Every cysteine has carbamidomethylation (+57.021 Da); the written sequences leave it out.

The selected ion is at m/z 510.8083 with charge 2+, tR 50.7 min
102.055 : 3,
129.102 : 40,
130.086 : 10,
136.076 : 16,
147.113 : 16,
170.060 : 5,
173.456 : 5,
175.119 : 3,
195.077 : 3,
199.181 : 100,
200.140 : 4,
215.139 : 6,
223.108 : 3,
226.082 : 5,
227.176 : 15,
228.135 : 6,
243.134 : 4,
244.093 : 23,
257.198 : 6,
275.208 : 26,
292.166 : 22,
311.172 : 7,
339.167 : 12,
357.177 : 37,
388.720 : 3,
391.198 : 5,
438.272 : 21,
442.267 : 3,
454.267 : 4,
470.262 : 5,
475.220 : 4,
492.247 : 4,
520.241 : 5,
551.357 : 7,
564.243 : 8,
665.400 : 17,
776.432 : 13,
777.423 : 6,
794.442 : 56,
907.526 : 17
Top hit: LIENLYKK
Confidence in the match: 99%
Other possibilities: none found
PTMs: none
Precursor mass error: +0.5 ppm
Cleavages seen: 7 of 7
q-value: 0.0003
Source protein: Glucosamine-6-phosphate deaminase (nagB, Q8REG1)
Position in protein: 267-274
Annotated peaks:
102.055 : 3 <E immonium>,
129.102 : 40 <y1-H2O>,
130.086 : 10 <y1-NH3>,
136.076 : 16 <Y immonium>,
147.113 : 16 <y1>,
170.060 : 5 <n/a>,
173.456 : 5 <n/a>,
175.119 : 3 <n/a>,
195.077 : 3 <n/a>,
199.181 : 100 <a2>,
200.140 : 4 <int NL-CO>,
215.139 : 6 <int IE-CO>,
223.108 : 3 <n/a>,
226.082 : 5 <int EN-H2O>,
227.176 : 15 <b2>,
228.135 : 6 <int NL>,
243.134 : 4 <int IE>,
244.093 : 23 <int EN>,
257.198 : 6 <y2-H2O>,
275.208 : 26 <y2>,
292.166 : 22 <int YK>,
311.172 : 7 <n/a>,
339.167 : 12 <int IEN-H2O>,
357.177 : 37 <int IEN>,
388.720 : 3 <y6-H2O²⁺>,
391.198 : 5 <int NLY>,
438.272 : 21 <y3>,
442.267 : 3 <a4>,
454.267 : 4 <y7²⁺>,
470.262 : 5 <b4>,
475.220 : 4 <n/a>,
492.247 : 4 <n/a>,
520.241 : 5 <int ENLY>,
551.357 : 7 <y4>,
564.243 : 8 <n/a>,
665.400 : 17 <y5>,
776.432 : 13 <y6-H2O>,
777.423 : 6 <y6-NH3>,
794.442 : 56 <y6>,
907.526 : 17 <y7>

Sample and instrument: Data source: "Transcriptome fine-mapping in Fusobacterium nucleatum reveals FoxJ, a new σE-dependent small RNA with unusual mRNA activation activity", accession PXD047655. The origin of the sample is Fusobacterium nucleatum subsp. nucleatum ATCC 23726. Conditions of this sample: strain: ATCC 23726; material: cells; genome: NZ_CP028109.1. The peptides result from digestion with trypsin. How were the spectra acquired? On Orbitrap Fusion, using HCD.